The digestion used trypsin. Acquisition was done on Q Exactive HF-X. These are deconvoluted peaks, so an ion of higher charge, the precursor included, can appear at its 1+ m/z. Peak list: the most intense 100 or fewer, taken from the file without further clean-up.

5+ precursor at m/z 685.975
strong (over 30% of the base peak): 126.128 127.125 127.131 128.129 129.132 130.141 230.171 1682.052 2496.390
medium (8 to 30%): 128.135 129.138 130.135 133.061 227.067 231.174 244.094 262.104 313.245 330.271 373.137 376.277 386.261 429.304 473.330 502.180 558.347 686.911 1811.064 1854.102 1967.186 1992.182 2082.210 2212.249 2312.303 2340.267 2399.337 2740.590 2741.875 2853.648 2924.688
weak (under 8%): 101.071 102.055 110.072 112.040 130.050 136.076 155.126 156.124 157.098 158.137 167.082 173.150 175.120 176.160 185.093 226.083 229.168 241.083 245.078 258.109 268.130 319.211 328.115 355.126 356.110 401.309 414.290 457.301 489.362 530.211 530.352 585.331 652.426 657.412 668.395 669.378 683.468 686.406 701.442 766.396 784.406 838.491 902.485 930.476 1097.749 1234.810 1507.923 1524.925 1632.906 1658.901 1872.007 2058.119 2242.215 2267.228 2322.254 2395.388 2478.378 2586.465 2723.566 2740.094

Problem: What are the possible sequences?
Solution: {"(ac)-SDQEAK(tmt)PSTEDLGDK(tmt)K(tmt)EGEYIK(tmt)": "secure"}

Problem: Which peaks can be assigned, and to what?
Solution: 101.071 is imm(Q), 102.055 is a1, 126.128 is reporter, 127.125 is reporter, 127.131 is reporter, 128.129 is reporter, 128.135 is reporter, 129.132 is reporter, 129.138 is reporter, 130.135 is reporter, 130.141 is reporter, 136.076 is imm(Y), 227.067 is b2-H2O, 230.171 is intact tag, 231.174 is intact tag isotope, 245.078 is b2, 355.126 is b3-H2O, 356.110 is b3-NH3, 373.137 is b3, 376.277 is y1, 489.362 is y2, 502.180 is b4, 530.211 is internal PSTED, 558.347 is internal EAK(tmt), 652.426 is y3, 686.406 is internal QEAK(tmt), 838.491 is y5, 902.485 is a6, 930.476 is b6, 1682.052 is y8, 1854.102 is y10, 1967.186 is y11, 2082.210 is y12, 2312.303 is y14, 2399.337 is y15, 2478.378 is y16-H2O, 2496.390 is y16, 2853.648 is y17, 2924.688 is y18

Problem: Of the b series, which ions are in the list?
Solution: b2, b3, b4 and b6.

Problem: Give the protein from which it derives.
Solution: Small ubiquitin-related modifier 1 (SUMO1, P63165), residues 2 to 23.